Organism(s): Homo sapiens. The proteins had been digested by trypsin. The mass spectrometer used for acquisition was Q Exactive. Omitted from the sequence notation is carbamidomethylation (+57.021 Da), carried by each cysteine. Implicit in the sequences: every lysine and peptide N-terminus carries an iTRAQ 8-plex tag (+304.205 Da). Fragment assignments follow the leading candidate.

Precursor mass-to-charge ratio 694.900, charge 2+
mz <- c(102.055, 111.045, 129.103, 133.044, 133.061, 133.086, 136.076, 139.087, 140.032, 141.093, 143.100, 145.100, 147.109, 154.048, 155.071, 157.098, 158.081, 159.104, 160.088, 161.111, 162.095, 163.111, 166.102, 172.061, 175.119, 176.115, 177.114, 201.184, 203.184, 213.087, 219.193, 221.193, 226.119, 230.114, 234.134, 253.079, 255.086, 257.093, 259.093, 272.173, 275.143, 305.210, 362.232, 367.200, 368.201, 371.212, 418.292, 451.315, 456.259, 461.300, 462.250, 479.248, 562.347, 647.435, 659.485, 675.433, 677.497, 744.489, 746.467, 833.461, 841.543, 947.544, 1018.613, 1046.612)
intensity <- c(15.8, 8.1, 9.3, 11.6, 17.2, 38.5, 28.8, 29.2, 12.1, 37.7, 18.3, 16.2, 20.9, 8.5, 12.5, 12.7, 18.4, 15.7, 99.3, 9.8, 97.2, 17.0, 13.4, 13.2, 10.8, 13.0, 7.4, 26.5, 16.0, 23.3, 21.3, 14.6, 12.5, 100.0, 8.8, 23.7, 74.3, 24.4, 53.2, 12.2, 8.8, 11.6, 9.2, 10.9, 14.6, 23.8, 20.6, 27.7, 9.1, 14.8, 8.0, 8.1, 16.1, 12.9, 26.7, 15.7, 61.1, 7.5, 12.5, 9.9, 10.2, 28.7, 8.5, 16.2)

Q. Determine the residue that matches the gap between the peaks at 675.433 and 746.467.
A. That is a gap of 71.034, so it matches alanine (A) (residue mass 71.037).

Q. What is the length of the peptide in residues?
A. It contains 12 residues.

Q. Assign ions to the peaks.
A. 133.06 = y1 +N | 230.11 = y2 +P | 362.23 = b1 +G | 461.30 = b2 +V | 562.35 = b3 +T | 675.43 = b4 +I | 746.47 = b5 +A | 947.54 = b8 +SGG | 1046.61 = b9 +V | 213.09 = y2-NH3 | 647.44 = a4 | 1018.61 = a9 | 305.21 = tag ion

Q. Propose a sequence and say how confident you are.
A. GVTIASGGVLPN
Conf.: 99%